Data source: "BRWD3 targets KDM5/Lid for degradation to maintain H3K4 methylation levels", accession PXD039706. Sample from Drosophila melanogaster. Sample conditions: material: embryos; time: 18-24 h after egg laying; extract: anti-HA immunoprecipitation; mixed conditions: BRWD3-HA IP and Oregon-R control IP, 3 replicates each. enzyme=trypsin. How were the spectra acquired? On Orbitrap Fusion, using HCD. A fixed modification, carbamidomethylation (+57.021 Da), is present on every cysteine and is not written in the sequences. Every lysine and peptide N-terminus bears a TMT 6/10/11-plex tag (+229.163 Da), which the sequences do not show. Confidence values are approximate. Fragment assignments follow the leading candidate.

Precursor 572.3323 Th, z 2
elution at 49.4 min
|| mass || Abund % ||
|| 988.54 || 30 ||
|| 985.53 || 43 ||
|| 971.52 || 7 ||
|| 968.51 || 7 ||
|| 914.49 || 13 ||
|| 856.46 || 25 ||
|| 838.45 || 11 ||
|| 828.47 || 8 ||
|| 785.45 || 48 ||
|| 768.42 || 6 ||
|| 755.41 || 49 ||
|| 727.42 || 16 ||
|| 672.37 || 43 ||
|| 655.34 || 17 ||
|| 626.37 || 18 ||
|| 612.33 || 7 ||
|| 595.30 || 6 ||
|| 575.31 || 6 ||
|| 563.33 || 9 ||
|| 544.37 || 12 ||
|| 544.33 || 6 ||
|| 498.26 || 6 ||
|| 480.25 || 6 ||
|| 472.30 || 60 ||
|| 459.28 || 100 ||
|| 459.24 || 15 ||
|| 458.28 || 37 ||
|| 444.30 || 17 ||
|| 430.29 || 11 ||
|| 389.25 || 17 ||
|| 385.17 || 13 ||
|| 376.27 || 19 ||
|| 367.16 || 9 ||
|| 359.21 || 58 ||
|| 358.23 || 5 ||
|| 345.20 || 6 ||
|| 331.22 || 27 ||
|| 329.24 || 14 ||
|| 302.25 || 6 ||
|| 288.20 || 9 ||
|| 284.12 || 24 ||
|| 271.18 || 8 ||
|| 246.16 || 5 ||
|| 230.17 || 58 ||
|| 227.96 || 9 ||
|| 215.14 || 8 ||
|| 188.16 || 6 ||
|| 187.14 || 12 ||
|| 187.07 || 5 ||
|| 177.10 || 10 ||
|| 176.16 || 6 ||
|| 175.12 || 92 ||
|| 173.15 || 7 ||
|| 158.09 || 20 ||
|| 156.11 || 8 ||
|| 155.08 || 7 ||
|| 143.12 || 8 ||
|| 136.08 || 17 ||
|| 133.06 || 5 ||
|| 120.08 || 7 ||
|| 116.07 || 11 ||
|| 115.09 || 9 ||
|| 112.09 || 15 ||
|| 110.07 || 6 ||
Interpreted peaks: 175.12 [y1]; 288.20 [y2]; 389.25 [y3]; 575.31 [y5]; 672.37 [y6]; 785.45 [y7]; 359.21 [b1]; 472.30 [b2]; 626.37 [b4]; 755.41 [b5]; 856.46 [b6]; 158.09 [y1-NH3]; 271.18 [y2-NH3]; 655.34 [y6-NH3]; 768.42 [y7-NH3]; 838.45 [b6-H2O]; 331.22 [a1]; 444.30 [a2]; 727.42 [a5]; 828.47 [a6]; 563.33 [precursor-H2O(2+)]; 155.08 [int. PG]; 187.07 [int. GE]; 187.14 [int. TL-CO]; 215.14 [int. TL]; 284.12 [int. PGE]; 385.17 [int. PGET]; 498.26 [int. PGETL]; 112.09 [immonium R-NH3]; 230.17 [whole tag]
Proposed peptide: ELPGETLR (99%)
Modified residues: only the fixed ones; Explained intensity: 60%; Bond coverage: 7 of 7; Neutral mass: 1142.650 Da; Residues the ladder does not order: none